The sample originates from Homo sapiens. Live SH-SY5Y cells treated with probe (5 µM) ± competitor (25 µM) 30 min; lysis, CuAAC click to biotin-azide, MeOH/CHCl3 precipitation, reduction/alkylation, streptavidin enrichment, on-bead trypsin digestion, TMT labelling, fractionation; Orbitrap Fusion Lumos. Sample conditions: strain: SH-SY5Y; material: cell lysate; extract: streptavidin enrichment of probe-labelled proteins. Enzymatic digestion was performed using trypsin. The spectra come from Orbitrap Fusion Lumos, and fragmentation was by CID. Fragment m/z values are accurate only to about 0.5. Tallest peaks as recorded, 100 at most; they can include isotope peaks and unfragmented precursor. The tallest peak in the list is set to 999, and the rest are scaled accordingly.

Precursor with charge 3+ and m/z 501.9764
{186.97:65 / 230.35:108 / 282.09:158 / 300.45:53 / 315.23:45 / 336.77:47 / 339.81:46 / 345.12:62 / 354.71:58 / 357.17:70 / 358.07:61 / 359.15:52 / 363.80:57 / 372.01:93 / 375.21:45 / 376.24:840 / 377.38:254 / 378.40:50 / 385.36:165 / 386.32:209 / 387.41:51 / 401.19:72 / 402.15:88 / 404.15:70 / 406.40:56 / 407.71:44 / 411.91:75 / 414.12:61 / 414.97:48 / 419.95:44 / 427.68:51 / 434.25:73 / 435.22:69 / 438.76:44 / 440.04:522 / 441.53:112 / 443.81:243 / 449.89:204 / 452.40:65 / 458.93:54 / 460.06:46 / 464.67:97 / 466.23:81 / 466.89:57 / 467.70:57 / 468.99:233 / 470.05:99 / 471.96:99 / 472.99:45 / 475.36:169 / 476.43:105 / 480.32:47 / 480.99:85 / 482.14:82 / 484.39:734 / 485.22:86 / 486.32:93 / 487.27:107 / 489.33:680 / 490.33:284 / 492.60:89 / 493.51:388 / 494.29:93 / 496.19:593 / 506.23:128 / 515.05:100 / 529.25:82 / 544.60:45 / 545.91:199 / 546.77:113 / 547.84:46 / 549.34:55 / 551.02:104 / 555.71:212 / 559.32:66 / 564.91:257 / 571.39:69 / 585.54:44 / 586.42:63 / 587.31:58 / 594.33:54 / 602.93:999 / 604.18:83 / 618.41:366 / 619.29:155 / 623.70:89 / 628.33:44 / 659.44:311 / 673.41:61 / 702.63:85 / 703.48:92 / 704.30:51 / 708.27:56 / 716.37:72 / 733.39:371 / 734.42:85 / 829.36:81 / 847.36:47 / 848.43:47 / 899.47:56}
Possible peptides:
1. VSINK[TMT6plex]DELK[TMT6plex], 0.99
Modifications: a TMT 6/10/11-plex tag on K5 and a TMT 6/10/11-plex tag on K9 | Chemical formula: C61[13C]8H120N14[15N]2O20 | Bonds covered: 7 of 8 | Source protein: Negative elongation factor C/D (NELFCD, Q8IXH7) | Protein positions: 376-384 | Protein's organism: Homo sapiens | Observed mass: 1502.907 Da | Order not shown by the fragments: V1-S2
Fragment annotation:
602.93,y6^2
376.24,y1
489.33,y2
496.19,p-H2O^3
440.04,y7^3
733.39,y4
618.41,y3
659.44,y7^2
490.33,y2 M+1
564.91,b8^2
377.38,y1 M+1
443.81,b6^2
386.32,b5^2
545.91,y5^2
282.09,b3-H2O
619.29,y3 M+1
734.42,y4 M+1
186.97,b2
414.12,b4